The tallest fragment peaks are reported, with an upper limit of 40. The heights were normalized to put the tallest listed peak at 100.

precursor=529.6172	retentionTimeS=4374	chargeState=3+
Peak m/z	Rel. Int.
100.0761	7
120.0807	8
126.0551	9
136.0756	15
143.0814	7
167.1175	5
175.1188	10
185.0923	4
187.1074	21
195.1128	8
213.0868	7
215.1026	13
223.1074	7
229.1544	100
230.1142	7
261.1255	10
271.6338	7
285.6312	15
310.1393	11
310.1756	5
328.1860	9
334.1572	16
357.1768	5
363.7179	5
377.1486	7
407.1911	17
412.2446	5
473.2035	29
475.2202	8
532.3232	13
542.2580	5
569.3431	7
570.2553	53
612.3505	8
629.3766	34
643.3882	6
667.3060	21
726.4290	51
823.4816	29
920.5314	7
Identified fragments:
b5: 570.26
y6: 726.43
y5: 629.38
y7: 823.48
b4: 473.20
b6: 667.31
imm. Y: 136.08
y4: 532.32
int PY: 261.13
y1: 175.12
int PP: 195.11
imm. F: 120.08
y5-NH3: 612.35
y8: 920.53
b2: 213.09
y6^2+: 363.72
a5: 542.26
int PP-CO: 167.12
y7^2+: 412.24
a2: 185.09
Sequence: DPYPPPPPPPPFLR (firm, 98%)
Calculated monoisotopic mass: 1585.8293 Da | Precursor error: +0.3 ppm | Matched intensity: 54% | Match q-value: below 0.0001 | From protein: RNA-binding protein lark (lark, Q94901) | Location: 213-226 | Protein's organism: Drosophila melanogaster | Residues whose order the peaks leave open: D1-P2, Y3-P4, P11-L13

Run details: The sample was obtained from Drosophila melanogaster. Protease: trypsin. MS/MS on Q Exactive, fragmentation by HCD.